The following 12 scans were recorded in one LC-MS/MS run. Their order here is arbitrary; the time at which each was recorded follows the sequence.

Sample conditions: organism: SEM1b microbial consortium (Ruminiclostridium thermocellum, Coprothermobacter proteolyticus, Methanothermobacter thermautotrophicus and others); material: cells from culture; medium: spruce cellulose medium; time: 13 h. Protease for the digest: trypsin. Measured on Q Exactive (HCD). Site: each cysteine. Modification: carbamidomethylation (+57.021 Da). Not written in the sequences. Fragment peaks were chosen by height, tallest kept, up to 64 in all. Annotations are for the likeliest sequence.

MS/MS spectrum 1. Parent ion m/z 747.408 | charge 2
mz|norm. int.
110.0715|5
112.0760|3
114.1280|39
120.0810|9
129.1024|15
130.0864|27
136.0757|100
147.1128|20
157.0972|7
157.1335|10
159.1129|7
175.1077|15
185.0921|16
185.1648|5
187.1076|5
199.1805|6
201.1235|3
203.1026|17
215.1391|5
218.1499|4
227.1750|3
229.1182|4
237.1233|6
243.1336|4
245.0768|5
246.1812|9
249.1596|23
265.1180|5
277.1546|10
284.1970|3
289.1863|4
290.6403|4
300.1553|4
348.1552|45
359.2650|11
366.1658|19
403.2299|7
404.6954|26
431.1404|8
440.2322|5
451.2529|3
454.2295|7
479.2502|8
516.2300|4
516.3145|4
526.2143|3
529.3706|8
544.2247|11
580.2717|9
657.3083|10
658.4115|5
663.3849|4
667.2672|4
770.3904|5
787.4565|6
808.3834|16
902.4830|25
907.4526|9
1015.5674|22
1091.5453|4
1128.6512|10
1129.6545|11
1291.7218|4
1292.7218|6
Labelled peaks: 147.11 -> y1+, 246.18 -> y2+, 359.27 -> y3+, 529.37 -> y5+, 658.41 -> y6+, 787.46 -> y7+, 902.48 -> y8+, 1015.57 -> y9+, 1128.65 -> y10+, 1291.72 -> y11+, 203.10 -> b2+, 366.17 -> b3+, 479.25 -> b4+, 129.10 -> y1-H2O+, 130.09 -> y1-NH3+, 185.09 -> b2-H2O+, 348.16 -> b3-H2O+, 175.11 -> a2+, 451.25 -> a4+, 199.18 -> LI-CO internal, 201.12 -> ID-CO internal, 227.18 -> LI internal, 229.12 -> ID internal, 237.12 -> TY-CO internal, 245.08 -> DE internal, 249.16 -> YL-CO internal, 265.12 -> TY internal, 277.15 -> YL internal, 284.20 -> GII internal, 300.16 -> EGI internal, 431.14 -> DEEG internal, 136.08 -> immonium Y, 1129.65 -> y10+ M+1, 1292.72 -> y11+ M+1
Possible sequences:
1. TTYLIDEEGIIVK - 0.99
RT (min): 35.6

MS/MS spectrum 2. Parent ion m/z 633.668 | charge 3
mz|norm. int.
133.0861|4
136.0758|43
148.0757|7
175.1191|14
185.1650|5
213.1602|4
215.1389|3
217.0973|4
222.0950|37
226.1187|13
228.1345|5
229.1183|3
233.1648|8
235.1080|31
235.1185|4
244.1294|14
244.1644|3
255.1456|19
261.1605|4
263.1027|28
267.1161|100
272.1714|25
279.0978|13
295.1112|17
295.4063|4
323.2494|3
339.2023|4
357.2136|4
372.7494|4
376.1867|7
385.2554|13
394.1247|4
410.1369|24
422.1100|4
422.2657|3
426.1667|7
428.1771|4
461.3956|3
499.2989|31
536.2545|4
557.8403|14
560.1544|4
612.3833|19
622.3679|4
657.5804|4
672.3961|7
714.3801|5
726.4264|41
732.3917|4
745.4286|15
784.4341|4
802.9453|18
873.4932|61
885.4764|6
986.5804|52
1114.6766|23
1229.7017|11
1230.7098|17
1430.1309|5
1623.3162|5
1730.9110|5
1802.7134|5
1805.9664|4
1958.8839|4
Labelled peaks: 175.12 -> y1+, 272.17 -> y2+, 385.26 -> y3+, 499.30 -> y4+, 612.38 -> y5+, 726.43 -> y6+, 873.49 -> y7+, 986.58 -> y8+, 1114.68 -> y9+, 557.84 -> y9++, 1229.70 -> y10+, 745.43 -> y12++, 802.95 -> y13++, 295.11 -> b2+, 410.14 -> b3+, 255.15 -> y2-NH3+, 267.12 -> a2+, 228.13 -> NI internal, 229.12 -> LD internal, 233.16 -> FL-CO internal, 235.11 -> DF-CO internal, 244.13 -> DK internal, 261.16 -> FL internal, 263.10 -> DF internal, 279.10 -> YD internal, 357.21 -> LDK internal, 376.19 -> DFL internal, 426.17 -> YDF internal, 136.08 -> immonium Y
Possible sequences:
1. MYDFLDKLFNINLPR - 0.99
RT (min): 59.8

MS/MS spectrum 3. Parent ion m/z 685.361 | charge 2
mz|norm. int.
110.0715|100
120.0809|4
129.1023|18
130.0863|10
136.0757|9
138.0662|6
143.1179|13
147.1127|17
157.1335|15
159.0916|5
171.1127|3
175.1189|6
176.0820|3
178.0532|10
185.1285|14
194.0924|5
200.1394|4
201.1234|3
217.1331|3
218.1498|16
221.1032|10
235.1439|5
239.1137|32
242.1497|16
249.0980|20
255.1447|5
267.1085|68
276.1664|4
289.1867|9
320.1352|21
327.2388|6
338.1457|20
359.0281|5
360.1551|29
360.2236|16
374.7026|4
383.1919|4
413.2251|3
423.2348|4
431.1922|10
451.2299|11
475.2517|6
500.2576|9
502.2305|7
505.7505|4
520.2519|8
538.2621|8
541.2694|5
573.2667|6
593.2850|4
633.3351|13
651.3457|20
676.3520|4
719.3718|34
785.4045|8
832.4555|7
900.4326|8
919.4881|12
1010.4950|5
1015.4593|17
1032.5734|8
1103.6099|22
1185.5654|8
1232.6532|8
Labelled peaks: 147.11 -> y1+, 218.15 -> y2+, 289.19 -> y3+, 360.22 -> y4+, 475.25 -> y5+, 719.37 -> y7+, 832.46 -> y8+, 919.49 -> y9+, 1032.57 -> y10+, 1103.61 -> y11+, 1232.65 -> y12+, 267.11 -> b2+, 338.15 -> b3+, 451.23 -> b4+, 538.26 -> b5+, 651.35 -> b6+, 374.70 -> b7++, 1010.50 -> b9+, 505.75 -> b9++, 541.27 -> b10++, 129.10 -> y1-H2O+, 130.09 -> y1-NH3+, 200.14 -> y2-H2O+, 201.12 -> y2-NH3+, 249.10 -> b2-H2O+, 320.14 -> b3-H2O+, 520.25 -> b5-H2O+, 633.34 -> b6-H2O+, 239.11 -> a2+, 423.23 -> a4+, 676.35 -> prec-H2O++, 157.13 -> AL-CO internal, 185.13 -> AL internal, 360.16 -> PFD internal, 431.19 -> PFDA internal, 502.23 -> PFDAA internal, 573.27 -> PFDAAA internal, 110.07 -> immonium H, 120.08 -> immonium F
Possible sequences:
1. HEALSLPFDAAAK - 0.99
RT (min): 24.3

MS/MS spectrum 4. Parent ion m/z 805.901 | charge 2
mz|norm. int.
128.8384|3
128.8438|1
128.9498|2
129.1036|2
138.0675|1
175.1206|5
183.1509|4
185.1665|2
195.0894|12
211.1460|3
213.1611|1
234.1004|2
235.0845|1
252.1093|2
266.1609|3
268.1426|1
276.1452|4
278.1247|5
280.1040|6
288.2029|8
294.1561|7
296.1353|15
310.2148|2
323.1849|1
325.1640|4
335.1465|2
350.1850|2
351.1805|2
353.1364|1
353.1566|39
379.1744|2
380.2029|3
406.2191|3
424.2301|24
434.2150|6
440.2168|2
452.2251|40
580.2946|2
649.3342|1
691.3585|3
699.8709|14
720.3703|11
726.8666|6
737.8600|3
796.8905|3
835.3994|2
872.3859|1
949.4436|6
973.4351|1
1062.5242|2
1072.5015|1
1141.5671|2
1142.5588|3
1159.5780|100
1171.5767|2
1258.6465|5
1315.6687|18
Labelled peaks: 175.12 -> y1+, 288.20 -> y2+, 649.33 -> y5+, 720.37 -> y6+, 835.40 -> y7+, 949.44 -> y8+, 1062.52 -> y9+, 1159.58 -> y10+, 580.29 -> y10++, 1258.65 -> y11+, 1315.67 -> y12+, 726.87 -> y13++, 296.14 -> b3+, 353.16 -> b4+, 452.23 -> b5+, 1141.57 -> y10-H2O+, 1142.56 -> y10-NH3+, 278.12 -> b3-H2O+, 335.15 -> b4-H2O+, 434.22 -> b5-H2O+, 268.14 -> a3+, 325.16 -> a4+, 424.23 -> a5+, 796.89 -> prec-H2O++, 183.15 -> PI-CO internal, 195.09 -> GH internal, 211.15 -> PI internal, 252.11 -> GHG internal, 294.16 -> HGV internal, 310.21 -> VPI internal, 351.18 -> GHGV internal, 440.22 -> PIND internal
Possible sequences:
1. TGHGVPINDATMELR - 0.99
RT (min): 18.5

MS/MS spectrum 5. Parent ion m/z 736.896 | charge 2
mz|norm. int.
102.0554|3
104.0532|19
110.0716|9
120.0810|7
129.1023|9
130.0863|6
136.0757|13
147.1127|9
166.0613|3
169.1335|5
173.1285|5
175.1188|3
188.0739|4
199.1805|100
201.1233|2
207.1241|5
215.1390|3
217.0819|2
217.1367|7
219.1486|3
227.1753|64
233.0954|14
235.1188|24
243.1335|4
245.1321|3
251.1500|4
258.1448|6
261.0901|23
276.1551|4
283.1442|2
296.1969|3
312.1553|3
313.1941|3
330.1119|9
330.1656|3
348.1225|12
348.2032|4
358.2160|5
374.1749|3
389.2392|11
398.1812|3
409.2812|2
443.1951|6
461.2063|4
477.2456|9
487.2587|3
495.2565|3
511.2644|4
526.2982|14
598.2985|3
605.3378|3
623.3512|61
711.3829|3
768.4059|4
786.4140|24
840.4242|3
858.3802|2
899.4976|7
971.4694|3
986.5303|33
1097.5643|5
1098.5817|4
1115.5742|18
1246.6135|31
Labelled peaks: 147.11 -> y1+, 276.16 -> y2+, 389.24 -> y3+, 526.30 -> y4+, 623.35 -> y5+, 786.41 -> y6+, 899.50 -> y7+, 986.53 -> y8+, 1115.57 -> y9+, 1246.61 -> y10+, 227.18 -> b2+, 358.22 -> b3+, 487.26 -> b4+, 129.10 -> y1-H2O+, 130.09 -> y1-NH3+, 258.14 -> y2-H2O+, 605.34 -> y5-H2O+, 768.41 -> y6-H2O+, 1097.56 -> y9-H2O+, 199.18 -> a2+, 173.13 -> SI-CO internal, 201.12 -> SI internal, 207.12 -> PH-CO internal, 215.14 -> LE-CO internal, 217.08 -> ES internal, 217.14 -> IM-CO internal, 233.10 -> ME-CO internal, 235.12 -> PH internal, 243.13 -> LE internal, 245.13 -> IM internal, 251.15 -> HL internal, 261.09 -> ME internal, 312.16 -> ESI-H2O internal, 330.11 -> MES-H2O internal, 330.17 -> ESI internal, 348.12 -> MES internal, 348.20 -> PHL internal, 374.17 -> IME internal, 398.18 -> YPH internal, 461.21 -> IMES internal, 477.25 -> PHLE internal, 511.26 -> IYPH internal, 102.06 -> immonium E, 104.05 -> immonium M, 110.07 -> immonium H, 136.08 -> immonium Y
Possible sequences:
1. LIMESIYPHLEK - 0.99
RT (min): 27.8

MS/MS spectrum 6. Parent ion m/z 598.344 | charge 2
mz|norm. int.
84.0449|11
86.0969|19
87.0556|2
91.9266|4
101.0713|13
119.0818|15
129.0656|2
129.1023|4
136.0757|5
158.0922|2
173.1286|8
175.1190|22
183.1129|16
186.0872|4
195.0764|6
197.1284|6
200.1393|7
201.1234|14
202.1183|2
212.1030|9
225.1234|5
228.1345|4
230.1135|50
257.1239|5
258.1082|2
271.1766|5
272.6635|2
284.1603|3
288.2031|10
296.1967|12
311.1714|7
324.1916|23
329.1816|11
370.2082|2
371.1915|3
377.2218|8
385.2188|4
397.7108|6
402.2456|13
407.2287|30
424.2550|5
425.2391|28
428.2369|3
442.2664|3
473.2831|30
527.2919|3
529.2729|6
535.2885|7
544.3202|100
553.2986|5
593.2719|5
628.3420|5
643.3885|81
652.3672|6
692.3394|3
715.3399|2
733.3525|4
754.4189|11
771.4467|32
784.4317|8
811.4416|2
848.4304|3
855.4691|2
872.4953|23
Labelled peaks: 175.12 -> y1+, 288.20 -> y2+, 402.25 -> y3+, 473.28 -> y4+, 544.32 -> y5+, 272.66 -> y5++, 643.39 -> y6+, 771.45 -> y7+, 872.50 -> y8+, 225.12 -> b2+, 324.19 -> b3+, 425.24 -> b4+, 553.30 -> b5+, 652.37 -> b6+, 158.09 -> y1-NH3+, 271.18 -> y2-NH3+, 385.22 -> y3-NH3+, 527.29 -> y5-NH3+, 754.42 -> y7-NH3+, 855.47 -> y8-NH3+, 428.24 -> y8-NH3++, 407.23 -> b4-H2O+, 535.29 -> b5-H2O+, 84.04 -> a1+, 197.13 -> a2+, 296.20 -> a3+, 173.13 -> VT-CO internal, 183.11 -> VT-H2O internal, 186.09 -> AN internal, 200.14 -> QV-CO internal, 201.12 -> VT internal, 202.12 -> TQ-CO internal, 212.10 -> TQ-H2O internal, 228.13 -> QV internal, 230.11 -> TQ internal, 257.12 -> AAN internal, 311.17 -> VTQ-H2O internal, 329.18 -> VTQ internal, 370.21 -> QVAA internal, 442.27 -> LVTQ internal, 86.10 -> immonium L/I, 87.06 -> immonium N, 101.07 -> immonium Q
Possible sequences:
1. [Gln->pyro-Glu]-QLVTQVAANIR - 0.99
Apparently also in the isolation window: QELYAQLVGVVSSPM[Oxidation]R, charge 3, m/z 598.32; its peaks: 258.11 -> b2+, 371.19 -> b3+, 593.27 -> y5+, 692.34 -> y6+, 733.35 -> b6+, 848.43 -> y8+
RT (min): 39.3

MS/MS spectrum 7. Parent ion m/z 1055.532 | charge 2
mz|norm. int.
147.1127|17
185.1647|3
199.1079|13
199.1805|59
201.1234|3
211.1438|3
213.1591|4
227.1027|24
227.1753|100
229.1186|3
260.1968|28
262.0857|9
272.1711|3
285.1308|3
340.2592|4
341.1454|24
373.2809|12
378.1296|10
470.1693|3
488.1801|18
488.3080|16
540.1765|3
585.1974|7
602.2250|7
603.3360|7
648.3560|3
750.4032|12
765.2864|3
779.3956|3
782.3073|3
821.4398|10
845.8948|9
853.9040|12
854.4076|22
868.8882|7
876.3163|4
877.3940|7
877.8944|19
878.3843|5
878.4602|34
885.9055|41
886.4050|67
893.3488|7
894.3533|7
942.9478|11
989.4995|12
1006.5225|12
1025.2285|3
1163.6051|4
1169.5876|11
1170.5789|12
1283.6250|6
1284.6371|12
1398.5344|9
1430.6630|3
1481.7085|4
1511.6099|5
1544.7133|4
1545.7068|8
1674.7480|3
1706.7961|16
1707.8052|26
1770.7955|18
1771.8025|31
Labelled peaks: 147.11 -> y1+, 260.20 -> y2+, 373.28 -> y3+, 488.31 -> y4+, 603.34 -> y5+, 750.40 -> y6+, 821.44 -> y7+, 878.46 -> y8+, 1006.52 -> y9+, 1169.59 -> y10+, 1283.63 -> y11+, 1430.66 -> y12+, 1544.71 -> y13+, 1770.80 -> y15+, 885.91 -> y15++, 227.18 -> b2+, 340.26 -> b3+, 989.50 -> y9-NH3+, 1706.80 -> y15-CH4SO+, 853.90 -> y15-CH4SO++, 877.39 -> y15-NH3++, 199.18 -> a2+, 199.11 -> PE-CO internal, 201.12 -> DI-CO internal, 211.14 -> IP internal, 227.10 -> PE internal, 229.12 -> DI internal, 262.09 -> NM[Oxidation] internal, 341.15 -> PEN internal, 378.13 -> FDD internal, 488.18 -> PENM[Oxidation] internal, 602.23 -> PENM[Oxidation]N internal, 765.29 -> PENM[Oxidation]NY internal, 854.41 -> y15-CH4SO++ M+1, 886.41 -> y15++ M+1, 1707.81 -> y15-CH4SO+ M+1, 1771.80 -> y15+ M+1
Possible sequences:
1. ILIPENM[Oxidation]NYQGAFDDILK - 0.99
RT (min): 47.4

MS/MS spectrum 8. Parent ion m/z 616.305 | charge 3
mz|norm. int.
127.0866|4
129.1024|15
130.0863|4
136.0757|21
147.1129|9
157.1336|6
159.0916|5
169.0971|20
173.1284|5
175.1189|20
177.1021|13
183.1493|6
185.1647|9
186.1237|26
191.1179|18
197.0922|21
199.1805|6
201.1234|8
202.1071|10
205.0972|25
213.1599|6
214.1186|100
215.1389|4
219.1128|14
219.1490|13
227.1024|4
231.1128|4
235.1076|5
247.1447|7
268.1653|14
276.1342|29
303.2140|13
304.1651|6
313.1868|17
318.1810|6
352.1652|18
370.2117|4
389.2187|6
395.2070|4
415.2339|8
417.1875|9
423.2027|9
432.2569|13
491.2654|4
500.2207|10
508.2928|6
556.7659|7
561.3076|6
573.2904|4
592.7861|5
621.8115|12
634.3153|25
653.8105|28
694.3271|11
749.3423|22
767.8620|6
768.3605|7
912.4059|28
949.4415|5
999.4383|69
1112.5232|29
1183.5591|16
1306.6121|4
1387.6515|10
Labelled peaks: 175.12 -> y1+, 303.21 -> y2+, 432.26 -> y3+, 634.32 -> y5+, 749.34 -> y6+, 912.41 -> y7+, 999.44 -> y8+, 500.22 -> y8++, 1112.52 -> y9+, 556.77 -> y9++, 1183.56 -> y10+, 1387.65 -> y12+, 694.33 -> y12++, 767.86 -> y13++, 214.12 -> b2+, 313.19 -> b3+, 415.23 -> y3-NH3+, 197.09 -> b2-NH3+, 186.12 -> a2+, 173.13 -> LS-CO internal, 177.10 -> FG-CO internal, 191.12 -> FA-CO internal, 201.12 -> LS internal, 205.10 -> FG internal, 219.11 -> FA internal, 219.15 -> VF-CO internal, 247.14 -> VF internal, 276.13 -> GFA internal, 304.17 -> VFG internal, 352.17 -> FGF internal, 389.22 -> GFAL internal, 423.20 -> FGFA internal, 136.08 -> immonium Y, 768.36 -> y13++ M+1
Possible sequences:
1. VNVFGFALSYDSDEKR - 0.99
RT (min): 38.3

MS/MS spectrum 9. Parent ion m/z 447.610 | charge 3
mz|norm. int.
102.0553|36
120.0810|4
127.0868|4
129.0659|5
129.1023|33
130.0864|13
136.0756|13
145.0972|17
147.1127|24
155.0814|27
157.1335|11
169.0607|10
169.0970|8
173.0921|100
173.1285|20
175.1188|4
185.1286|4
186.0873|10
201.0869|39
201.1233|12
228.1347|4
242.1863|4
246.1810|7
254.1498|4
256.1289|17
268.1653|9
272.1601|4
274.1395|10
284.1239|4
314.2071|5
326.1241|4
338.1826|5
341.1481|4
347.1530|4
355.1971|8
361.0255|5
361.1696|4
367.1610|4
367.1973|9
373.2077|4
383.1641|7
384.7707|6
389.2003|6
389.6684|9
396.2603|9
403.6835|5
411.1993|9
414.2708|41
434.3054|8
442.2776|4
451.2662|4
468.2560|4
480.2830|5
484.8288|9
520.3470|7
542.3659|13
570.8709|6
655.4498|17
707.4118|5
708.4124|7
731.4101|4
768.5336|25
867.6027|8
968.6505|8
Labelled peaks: 147.11 -> y1+, 246.18 -> y2+, 414.27 -> y4+, 542.37 -> y5+, 655.45 -> y6+, 768.53 -> y7+, 384.77 -> y7++, 867.60 -> y8+, 434.31 -> y8++, 968.65 -> y9+, 484.83 -> y9++, 520.35 -> y10++, 570.87 -> y11++, 201.09 -> b2+, 129.10 -> y1-H2O+, 130.09 -> y1-NH3+, 396.26 -> y4-H2O+, 284.12 -> b3-H2O+, 173.09 -> a2+, 274.14 -> a3+, 169.10 -> PA internal, 173.13 -> TV-CO internal, 201.12 -> TV internal, 242.19 -> IK internal, 254.15 -> ATV-H2O internal, 268.17 -> PAV internal, 272.16 -> ATV internal, 314.21 -> TVL internal, 373.21 -> TATV internal, 102.06 -> immonium E
Possible sequences:
1. AETATVLIKPAVK - 0.99
RT (min): 16.2

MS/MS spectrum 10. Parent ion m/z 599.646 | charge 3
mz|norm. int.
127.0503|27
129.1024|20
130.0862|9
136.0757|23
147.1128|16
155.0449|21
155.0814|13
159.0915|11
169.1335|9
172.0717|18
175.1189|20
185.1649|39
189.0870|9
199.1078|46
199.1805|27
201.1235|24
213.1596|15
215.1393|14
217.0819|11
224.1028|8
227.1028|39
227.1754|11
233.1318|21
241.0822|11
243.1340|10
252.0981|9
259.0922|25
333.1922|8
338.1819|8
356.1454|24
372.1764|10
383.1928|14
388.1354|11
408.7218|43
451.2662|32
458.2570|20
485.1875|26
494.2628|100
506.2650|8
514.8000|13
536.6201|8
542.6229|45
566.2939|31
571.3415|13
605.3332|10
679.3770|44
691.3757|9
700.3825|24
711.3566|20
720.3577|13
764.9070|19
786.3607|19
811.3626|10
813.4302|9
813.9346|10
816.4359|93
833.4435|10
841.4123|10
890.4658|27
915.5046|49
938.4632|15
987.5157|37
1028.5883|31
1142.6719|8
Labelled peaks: 175.12 -> y1+, 338.18 -> y2+, 451.27 -> y3+, 566.29 -> y4+, 679.38 -> y5+, 816.44 -> y6+, 408.72 -> y6++, 915.50 -> y7+, 458.26 -> y7++, 1028.59 -> y8+, 514.80 -> y8++, 571.34 -> y9++, 700.38 -> y11++, 764.91 -> y12++, 813.43 -> y13++, 542.62 -> y13+++, 172.07 -> b2+, 691.38 -> y11-H2O++, 155.04 -> b2-NH3+, 252.10 -> b3-NH3+, 356.15 -> PEE internal, 372.18 -> EEI internal, 388.14 -> EEE internal, 485.19 -> PEEE internal, 711.36 -> PEEEIL internal, 136.08 -> immonium Y, 813.93 -> y13++ M+1
Possible sequences:
1. GNPEEEILVHLDIYR - 0.99
RT (min): 41.1

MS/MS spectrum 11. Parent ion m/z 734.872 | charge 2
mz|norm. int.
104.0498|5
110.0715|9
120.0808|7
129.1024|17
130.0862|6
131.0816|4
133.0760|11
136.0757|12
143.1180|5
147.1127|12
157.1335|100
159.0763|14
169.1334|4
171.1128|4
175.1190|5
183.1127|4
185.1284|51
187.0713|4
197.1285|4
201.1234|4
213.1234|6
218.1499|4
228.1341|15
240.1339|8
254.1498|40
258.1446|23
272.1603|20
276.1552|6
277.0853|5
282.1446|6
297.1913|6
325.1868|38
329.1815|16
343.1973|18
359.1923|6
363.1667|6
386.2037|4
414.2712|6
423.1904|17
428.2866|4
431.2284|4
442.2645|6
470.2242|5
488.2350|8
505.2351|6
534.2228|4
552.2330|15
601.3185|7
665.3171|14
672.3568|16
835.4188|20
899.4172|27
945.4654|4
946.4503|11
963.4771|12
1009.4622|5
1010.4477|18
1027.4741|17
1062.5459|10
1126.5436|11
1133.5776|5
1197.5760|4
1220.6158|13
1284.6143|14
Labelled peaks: 147.11 -> y1+, 276.16 -> y2+, 423.19 -> y3+, 552.23 -> y4+, 665.32 -> y5+, 899.42 -> y7+, 1027.47 -> y8+, 1126.54 -> y9+, 1197.58 -> y10+, 1284.61 -> y11+, 185.13 -> b2+, 272.16 -> b3+, 343.20 -> b4+, 442.26 -> b5+, 129.10 -> y1-H2O+, 130.09 -> y1-NH3+, 258.14 -> y2-H2O+, 359.19 -> y3-CH4SO+, 488.24 -> y4-CH4SO+, 534.22 -> y4-H2O+, 601.32 -> y5-CH4SO+, 672.36 -> y6-CH4SO+, 835.42 -> y7-CH4SO+, 963.48 -> y8-CH4SO+, 1009.46 -> y8-H2O+, 1010.45 -> y8-NH3+, 505.24 -> y8-H2O++, 1062.55 -> y9-CH4SO+, 1133.58 -> y10-CH4SO+, 1220.62 -> y11-CH4SO+, 254.15 -> b3-H2O+, 325.19 -> b4-H2O+, 157.13 -> a2+, 414.27 -> a5+, 131.08 -> SA-CO internal, 143.12 -> AV-CO internal, 159.08 -> SA internal, 171.11 -> AV internal, 183.11 -> IS-H2O internal, 201.12 -> IS internal, 228.13 -> VQ internal, 277.09 -> EM[Oxidation] internal, 363.17 -> QYA internal, 386.20 -> SAVQ internal, 136.08 -> immonium Y
Possible sequences:
1. AISAVQYALEM[Oxidation]EK - 0.99
RT (min): 26.7

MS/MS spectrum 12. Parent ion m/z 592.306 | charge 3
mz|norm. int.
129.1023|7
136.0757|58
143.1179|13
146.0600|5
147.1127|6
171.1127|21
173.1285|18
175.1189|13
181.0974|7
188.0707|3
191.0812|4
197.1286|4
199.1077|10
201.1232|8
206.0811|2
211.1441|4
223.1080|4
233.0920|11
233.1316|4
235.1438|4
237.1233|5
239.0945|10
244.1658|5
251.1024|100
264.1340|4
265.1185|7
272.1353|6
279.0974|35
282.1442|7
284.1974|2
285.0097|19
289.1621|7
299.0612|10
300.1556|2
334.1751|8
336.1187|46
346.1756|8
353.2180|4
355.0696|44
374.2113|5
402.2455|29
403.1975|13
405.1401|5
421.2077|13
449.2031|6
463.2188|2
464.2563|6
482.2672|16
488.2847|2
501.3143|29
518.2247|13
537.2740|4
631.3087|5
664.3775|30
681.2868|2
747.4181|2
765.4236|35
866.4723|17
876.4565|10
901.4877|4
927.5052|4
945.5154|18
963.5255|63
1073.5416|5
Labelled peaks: 175.12 -> y1+, 289.16 -> y2+, 402.25 -> y3+, 501.31 -> y4+, 664.38 -> y5+, 765.42 -> y6+, 866.47 -> y7+, 963.53 -> y8+, 482.27 -> y8++, 279.10 -> b2+, 336.12 -> b3+, 449.20 -> b4+, 272.14 -> y2-NH3+, 747.42 -> y6-H2O+, 374.21 -> y6-H2O++, 945.52 -> y8-H2O+, 681.29 -> b6-H2O+, 251.10 -> a2+, 421.21 -> a4+, 143.12 -> GI-CO internal, 171.11 -> GI internal, 173.13 -> SI-CO internal, 181.10 -> PT-H2O internal, 199.11 -> PT internal, 201.12 -> SI internal, 211.14 -> IP internal, 237.12 -> TY-CO internal, 265.12 -> TY internal, 282.14 -> PTT-H2O internal, 300.16 -> PTT internal, 334.18 -> YGI internal, 463.22 -> PTTY internal, 136.08 -> immonium Y
Possible sequences:
1. DYGIYSIPTTYVINR - 0.99
RT (min): 45.9